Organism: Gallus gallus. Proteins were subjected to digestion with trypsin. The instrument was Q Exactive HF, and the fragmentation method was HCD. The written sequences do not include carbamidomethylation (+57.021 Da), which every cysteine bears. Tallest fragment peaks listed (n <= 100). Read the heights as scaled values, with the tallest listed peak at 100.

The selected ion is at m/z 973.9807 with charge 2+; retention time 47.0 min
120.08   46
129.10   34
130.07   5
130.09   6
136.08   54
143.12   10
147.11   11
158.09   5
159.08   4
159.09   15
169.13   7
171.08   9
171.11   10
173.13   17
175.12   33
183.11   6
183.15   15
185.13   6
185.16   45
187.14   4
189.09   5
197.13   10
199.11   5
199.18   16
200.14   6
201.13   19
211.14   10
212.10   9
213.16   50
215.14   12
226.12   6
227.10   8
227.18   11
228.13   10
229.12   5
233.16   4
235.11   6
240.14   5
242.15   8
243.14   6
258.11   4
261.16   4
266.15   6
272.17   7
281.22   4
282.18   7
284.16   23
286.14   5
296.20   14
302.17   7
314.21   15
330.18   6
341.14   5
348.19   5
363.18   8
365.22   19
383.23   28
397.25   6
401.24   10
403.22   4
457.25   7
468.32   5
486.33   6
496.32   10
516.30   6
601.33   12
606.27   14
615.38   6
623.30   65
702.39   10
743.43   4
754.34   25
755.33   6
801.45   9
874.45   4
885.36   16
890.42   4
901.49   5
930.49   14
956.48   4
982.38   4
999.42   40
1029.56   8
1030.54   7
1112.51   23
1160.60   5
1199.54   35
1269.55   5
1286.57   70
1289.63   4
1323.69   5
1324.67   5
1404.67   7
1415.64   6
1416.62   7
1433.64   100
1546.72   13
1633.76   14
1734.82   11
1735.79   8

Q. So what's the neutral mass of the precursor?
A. Taking the proton mass 1.00728 off the m/z and then multiplying by 2 gives 1945.947 Da.

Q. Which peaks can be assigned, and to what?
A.
y1 +R	175.12
y3 +GM	363.18
y5 +PY	623.30
y6 +M	754.34
y8 +NM	999.42
y9 +L	1112.51
y10 +S	1199.54
y11 +S	1286.57
y12 +F	1433.64
y13 +I	1546.72
y14 +S	1633.76
y15 +T	1734.82
b2 +VL	213.16
b3 +T	314.21
b4 +S	401.24
b12	1324.67
y1-NH3	158.09
y5-NH3	606.27
y11-NH3	1269.55
y12-H2O	1415.64
y12-NH3	1416.62
b3-H2O	296.20
b4-H2O	383.23
b5-H2O	496.32
a2	185.16
internal TS-H2O	171.08
internal SI-CO	173.13
internal SI-H2O	183.11
internal LT-CO	187.14
internal TS	189.09
internal LT-H2O	197.13
internal LN-CO	200.14
internal SI	201.13
internal LT	215.14
internal LN	228.13
internal IF-CO	233.16
internal IF	261.16
internal LTS-H2O	284.16
internal LTS	302.17
internal SIF	348.19
F immonium	120.08
Y immonium	136.08

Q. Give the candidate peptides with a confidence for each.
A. VLTSIFSSLNMMPYGMR (99%)